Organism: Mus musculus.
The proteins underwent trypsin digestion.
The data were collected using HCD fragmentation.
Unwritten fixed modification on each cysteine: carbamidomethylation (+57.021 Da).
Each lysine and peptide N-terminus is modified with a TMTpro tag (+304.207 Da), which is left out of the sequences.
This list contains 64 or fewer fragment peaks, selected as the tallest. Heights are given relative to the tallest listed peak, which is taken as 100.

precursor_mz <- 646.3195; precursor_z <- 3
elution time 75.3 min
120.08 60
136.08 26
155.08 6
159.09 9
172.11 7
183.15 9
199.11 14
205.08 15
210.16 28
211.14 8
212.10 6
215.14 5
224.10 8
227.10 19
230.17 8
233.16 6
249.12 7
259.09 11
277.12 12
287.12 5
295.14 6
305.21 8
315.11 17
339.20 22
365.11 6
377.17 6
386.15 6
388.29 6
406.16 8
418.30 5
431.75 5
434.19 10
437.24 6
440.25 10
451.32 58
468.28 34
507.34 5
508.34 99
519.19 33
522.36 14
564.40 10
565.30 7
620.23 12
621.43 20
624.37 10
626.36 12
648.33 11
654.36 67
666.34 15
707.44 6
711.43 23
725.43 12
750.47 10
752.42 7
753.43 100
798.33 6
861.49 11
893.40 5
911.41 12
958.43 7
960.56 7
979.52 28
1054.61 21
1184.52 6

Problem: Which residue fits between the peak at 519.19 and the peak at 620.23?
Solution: A residue mass of 101.05, that of threonine (T), matches the observed gap of 101.04.

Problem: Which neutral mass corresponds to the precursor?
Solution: First m/z − 1.00728, then × 3: 1935.937 Da.

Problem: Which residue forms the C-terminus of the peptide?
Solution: D, that is, aspartate.

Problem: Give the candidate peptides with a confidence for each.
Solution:
- YWVPEPLQTPGCAD [secure]

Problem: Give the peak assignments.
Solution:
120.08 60 ?
136.08 26 immonium Y
155.08 6 ?
159.09 9 immonium W
172.11 7 ?
183.15 9 ?
199.11 14 ?
205.08 15 y2
210.16 28 ?
211.14 8 ?
212.10 6 ?
215.14 5 ?
224.10 8 ?
227.10 19 ?
230.17 8 ?
233.16 6 ?
249.12 7 ?
259.09 11 ?
277.12 12 ?
287.12 5 ?
295.14 6 ?
305.21 8 whole tag
315.11 17 PGC internal
339.20 22 PLQ internal
365.11 6 y3
377.17 6 ?
386.15 6 PGCA internal
388.29 6 ?
406.16 8 ?
418.30 5 ?
431.75 5 ?
434.19 10 ?
437.24 6 PEPL internal
440.25 10 PLQT internal
451.32 58 ?
468.28 34 b1
507.34 5 ?
508.34 99 ?
519.19 33 y5
522.36 14 ?
564.40 10 ?
565.30 7 PEPLQ internal
620.23 12 y6
621.43 20 ?
624.37 10 ?
626.36 12 a2
648.33 11 ?
654.36 67 b2
666.34 15 PEPLQT internal
707.44 6 ?
711.43 23 ?
725.43 12 a3
750.47 10 ?
752.42 7 ?
753.43 100 b3
798.33 6 ?
861.49 11 ?
893.40 5 ?
911.41 12 ?
958.43 7 y9
960.56 7 ?
979.52 28 b5
1054.61 21 ?
1184.52 6 y11

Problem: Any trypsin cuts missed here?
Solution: None present.